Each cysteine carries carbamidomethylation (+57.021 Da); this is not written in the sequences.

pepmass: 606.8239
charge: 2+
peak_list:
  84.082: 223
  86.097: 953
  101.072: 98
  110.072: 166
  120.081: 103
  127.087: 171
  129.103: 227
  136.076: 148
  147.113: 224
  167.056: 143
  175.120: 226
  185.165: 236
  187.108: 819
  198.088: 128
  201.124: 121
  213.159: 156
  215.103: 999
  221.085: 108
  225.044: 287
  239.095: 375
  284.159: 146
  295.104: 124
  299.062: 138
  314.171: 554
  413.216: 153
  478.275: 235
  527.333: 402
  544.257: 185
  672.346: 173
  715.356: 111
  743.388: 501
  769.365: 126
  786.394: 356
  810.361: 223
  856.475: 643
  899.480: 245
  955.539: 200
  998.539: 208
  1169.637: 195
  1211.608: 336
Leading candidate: DVVLAK(+43.01)MHEK
How sure: 90%
Modifications: carbamylation on K6 | Molecular formula: C52H89N15O16S | Calculated mass: 1211.6332 Da | Error: +0.0 ppm | Protein match: Inosine-5'-monophosphate dehydrogenase (guaB, A0A330EP11) | Observed mass: 1211.633 Da
Annotation:
- Imm-K-NH3, 84.08
- Imm-L/I, 86.10
- Imm-H, 110.07
- y1-H2O, 129.10
- y1, 147.11
- internal-VL-CO, 185.17
- a2, 187.11
- internal-VL, 213.16
- b2, 215.10
- b3, 314.17
- y3, 413.22
- y4, 544.26
- y5, 715.36
- y6-NH3, 769.37
- y6, 786.39
- y7, 899.48
- y8, 998.54

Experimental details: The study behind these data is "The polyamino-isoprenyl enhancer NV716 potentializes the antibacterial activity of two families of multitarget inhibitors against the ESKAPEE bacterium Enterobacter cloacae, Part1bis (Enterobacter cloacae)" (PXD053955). In terms of species, the sample is from Enterobacter cloacae. Sample details: strain: ATCC 23355; material: cell lysate; extract: streptavidin enrichment of click-labelled proteins. Proteins were subjected to digestion with trypsin. Measurements were performed with Q Exactive Plus as the instrument. These are deconvoluted peaks, so an ion of higher charge, the precursor included, can appear at its 1+ m/z.